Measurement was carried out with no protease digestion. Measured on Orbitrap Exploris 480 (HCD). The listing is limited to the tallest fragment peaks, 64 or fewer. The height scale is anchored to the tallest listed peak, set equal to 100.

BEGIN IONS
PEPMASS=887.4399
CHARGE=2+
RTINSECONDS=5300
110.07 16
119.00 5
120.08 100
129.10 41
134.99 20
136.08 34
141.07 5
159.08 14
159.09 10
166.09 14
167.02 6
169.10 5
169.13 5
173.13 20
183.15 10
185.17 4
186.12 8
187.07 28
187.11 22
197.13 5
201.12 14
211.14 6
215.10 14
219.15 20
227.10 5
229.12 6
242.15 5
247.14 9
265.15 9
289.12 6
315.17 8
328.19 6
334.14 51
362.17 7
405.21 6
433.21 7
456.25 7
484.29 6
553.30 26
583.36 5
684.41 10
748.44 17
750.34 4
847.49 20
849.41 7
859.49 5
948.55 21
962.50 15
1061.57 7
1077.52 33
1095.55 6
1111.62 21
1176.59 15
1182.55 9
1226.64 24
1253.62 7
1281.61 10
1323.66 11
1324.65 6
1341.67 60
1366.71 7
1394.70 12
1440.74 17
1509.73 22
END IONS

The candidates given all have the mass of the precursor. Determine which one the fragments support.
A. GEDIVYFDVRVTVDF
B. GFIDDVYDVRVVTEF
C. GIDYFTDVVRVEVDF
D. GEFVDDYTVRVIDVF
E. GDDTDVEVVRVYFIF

D

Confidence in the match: confident, 99%
Annotation: 120.08: F immonium | 136.08: Y immonium | 159.08: a2 | 166.09: y1 | 173.13: internal TV-CO | 187.07: b2 | 187.11: internal VD-CO | 201.12: internal TV | 215.10: internal VD | 229.12: internal ID | 247.14: y2-H2O | 265.15: y2 | 328.19: internal VID | 334.14: b3 | 362.17: y3-H2O | 405.21: a4 | 433.21: b4 | 484.29: internal RVID | 748.44: y6 | 948.55: y8 | 1111.62: y9 | 1182.55: b10 | 1226.64: y10 | 1253.62: a11 | 1281.61: b11 | 1323.66: y11-H2O | 1324.65: y11-NH3 | 1341.67: y11 | 1366.71: a12 | 1394.70: b12 | 1440.74: y12 | 1509.73: b13